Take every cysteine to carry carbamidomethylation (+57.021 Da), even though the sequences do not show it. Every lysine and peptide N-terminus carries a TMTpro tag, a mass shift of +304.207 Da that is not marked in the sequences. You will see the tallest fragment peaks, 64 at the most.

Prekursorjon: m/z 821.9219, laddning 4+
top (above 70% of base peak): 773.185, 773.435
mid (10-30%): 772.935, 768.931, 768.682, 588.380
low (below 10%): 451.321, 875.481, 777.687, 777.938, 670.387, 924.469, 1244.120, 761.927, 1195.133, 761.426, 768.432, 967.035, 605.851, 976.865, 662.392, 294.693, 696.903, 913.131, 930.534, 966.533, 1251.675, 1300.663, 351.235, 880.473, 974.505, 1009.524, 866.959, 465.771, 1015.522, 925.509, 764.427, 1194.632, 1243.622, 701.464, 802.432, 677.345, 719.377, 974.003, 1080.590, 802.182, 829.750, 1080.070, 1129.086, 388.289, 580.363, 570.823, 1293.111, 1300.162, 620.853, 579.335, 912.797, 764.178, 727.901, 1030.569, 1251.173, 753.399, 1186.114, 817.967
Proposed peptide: NEETKLS[+79.9663]EIDVT[+79.9663]QVNDIHK
Match confidence: almost certain, 98%
Mods: phosphorylation on S7 and phosphorylation on T12 | Matched intensity: 24% | Bond coverage: 12 of 18 | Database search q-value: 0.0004 | Observed mass: 3283.658 Da
Matched peaks: 294.693: y2++, 351.235: y3++, 451.321: y1, 465.771: y5++, 570.823: y7-NH3++, 579.335: y7++, 588.380: y2, 605.851: b5++, 620.853: y8-H3PO4++, 662.392: b6++, 670.387: y9-H3PO4++, 677.345: b3, 696.903: b7-H3PO4++, 701.464: y3, 719.377: y9++, 727.901: y10-H3PO4++, 761.426: b8-H3PO4++, 761.927: b8-H3PO4++ M+1, 817.967: b9-H3PO4++, 866.959: b9++, 875.481: b10-H3PO4++, 913.131: y17+++, 924.469: b10++, 930.534: y5, 974.003: b11++, 974.505: b11++ M+1, 1015.522: b12-H3PO4++, 1129.086: b14-H3PO4++, 1186.114: b15-H3PO4++, 1243.622: b16-H3PO4++, 1244.120: b16-H3PO4++ M+1, 1300.162: b17-H3PO4++, 1300.663: b17-H3PO4++ M+1

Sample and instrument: organism=Plasmodium falciparum 3D7. Digestion protease: trypsin. MS instrument: Orbitrap Eclipse | fragmentation: CID.